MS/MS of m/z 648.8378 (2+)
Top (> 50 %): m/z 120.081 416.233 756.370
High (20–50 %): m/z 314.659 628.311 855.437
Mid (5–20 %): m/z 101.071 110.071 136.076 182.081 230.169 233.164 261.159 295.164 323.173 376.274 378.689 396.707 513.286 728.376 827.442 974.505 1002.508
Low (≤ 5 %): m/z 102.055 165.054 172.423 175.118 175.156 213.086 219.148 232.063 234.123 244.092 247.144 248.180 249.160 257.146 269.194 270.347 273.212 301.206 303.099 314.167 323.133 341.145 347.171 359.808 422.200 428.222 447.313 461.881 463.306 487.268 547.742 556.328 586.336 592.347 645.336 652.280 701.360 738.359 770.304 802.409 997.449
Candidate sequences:
1) (+229.16)-ADPDQVFLY, 99%
Elemental formula: C58[13C]4H90N11[15N]O18 | Monoisotopic mass: 1295.6601 Da | Mass error: +0.8 ppm | Matched intensity: 78% | Backbone bonds with an ion: 8 of 8 | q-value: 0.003 | From protein: Uncharacterized protein (NEMVEDRAFT_v1g244012, A7SAP7) | Precursor neutral mass: 1295.661 Da | Residues the ladder does not order: none
Ions assigned: 756.37 b5; 120.08 imm F; 416.23 b2; 855.44 b6; 628.31 b4; 233.16 int. FL-CO; 827.44 a6; 1002.51 b7; 182.08 y1; 295.16 y2; 101.07 imm Q; 728.38 a5; 230.17 cleaved tag; 513.29 b3; 974.51 a7; 136.08 imm Y; 261.16 int. FL; 301.21 b1; 738.36 b5-H2O; 213.09 int. DP; 219.15 int. VF-CO; 341.15 int. PDQ; 247.14 int. VF; 273.21 a1; 244.09 int. DQ

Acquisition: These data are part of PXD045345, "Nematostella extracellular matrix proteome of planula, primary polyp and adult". The biological source of the sample is Nematostella vectensis. The study defines the extracellular matrix proteome (matrisome) of the sea anemone Nematostella vectensis and how it changes across life stages. Decellularized mesoglea from planula larvae (3 dpf), primary polyps (10 dpf) and adults was analysed in biological triplicates by TMT9plex quantitative proteomics with high pH fractionation. The digesting enzyme was trypsin. Note that the instrument was Q Exactive.